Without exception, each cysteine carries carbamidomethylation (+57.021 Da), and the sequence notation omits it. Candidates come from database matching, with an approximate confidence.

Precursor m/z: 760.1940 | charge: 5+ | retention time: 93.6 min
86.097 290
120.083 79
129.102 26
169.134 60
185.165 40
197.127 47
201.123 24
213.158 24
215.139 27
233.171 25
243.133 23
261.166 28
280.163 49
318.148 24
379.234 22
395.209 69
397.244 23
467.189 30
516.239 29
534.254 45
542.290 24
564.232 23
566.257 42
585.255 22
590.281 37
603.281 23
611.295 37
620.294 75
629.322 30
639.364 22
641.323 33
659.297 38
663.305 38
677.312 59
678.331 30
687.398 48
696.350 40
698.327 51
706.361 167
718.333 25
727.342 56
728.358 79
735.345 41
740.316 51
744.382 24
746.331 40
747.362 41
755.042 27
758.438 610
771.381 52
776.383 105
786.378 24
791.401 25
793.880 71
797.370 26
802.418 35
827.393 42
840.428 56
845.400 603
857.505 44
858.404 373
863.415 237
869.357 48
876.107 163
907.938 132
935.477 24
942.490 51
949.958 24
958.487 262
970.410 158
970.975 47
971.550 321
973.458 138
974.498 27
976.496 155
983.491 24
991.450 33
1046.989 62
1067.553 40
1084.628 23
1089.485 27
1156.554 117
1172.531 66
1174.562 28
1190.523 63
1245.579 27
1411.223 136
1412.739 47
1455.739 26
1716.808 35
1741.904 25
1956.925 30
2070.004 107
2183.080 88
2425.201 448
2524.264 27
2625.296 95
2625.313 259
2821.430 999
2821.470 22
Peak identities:
y3 +GYR	395.209
y6 +ETD	740.316
y7 +E	869.357
y8 +T	970.410
y10 +FK	1245.579
y16(2+)	970.975
y17 +E	2070.004
y18 +I	2183.080
y18(3+)	728.358
y19(2+) +E	1156.554
y19(3+)	771.381
y20 +I	2425.201
y21 +V	2524.264
y22 +T	2625.313
y24 +PV	2821.430
y24(2+)	1411.223
b5	620.294
b6 +G	677.312
b7 +V	776.383
b8 +S	863.415
b9 +I	976.496
b6-H2O	659.297
b8-H2O	845.400
b9-H2O	958.487
internal-PV-CO	169.134
internal-VI-CO	185.165
internal-PV	197.127
internal-SI	201.123
internal-VI	213.158
internal-IE-CO	215.139
internal-IE	243.133
internal-VSIP	397.244
imm. L/I	86.097
imm. F	120.083
Best hit: IFTEEGVSIPVTVIEIEPNRVTQFKTEETDGYR
Estimated probability: 0.98
Formula: C169H266N42O57; Explained intensity: 55%; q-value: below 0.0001; Source protein: Large ribosomal subunit protein uL3 (rplC, Q3K5Y8); Taxon: Pseudomonas fluorescens; Observed mass: 3795.934 Da

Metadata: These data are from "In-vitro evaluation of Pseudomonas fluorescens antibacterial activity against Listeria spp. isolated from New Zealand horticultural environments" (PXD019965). Organism(s): Pseudomonas fluorescens. Pseudomonas fluorescens isolates from an apple packhouse that inhibit Listeria on solid media were profiled by whole-cell lysate proteomics to compare secretion system proteins, especially the type VI secretion system, among strains. Four strains were analysed. Sample conditions: material: cells; medium: BHI broth; time: 24 h growth; extract: whole-cell lysate, tryptic digest. Enzymatic digestion was performed using trypsin. Instrument: TripleTOF 6600.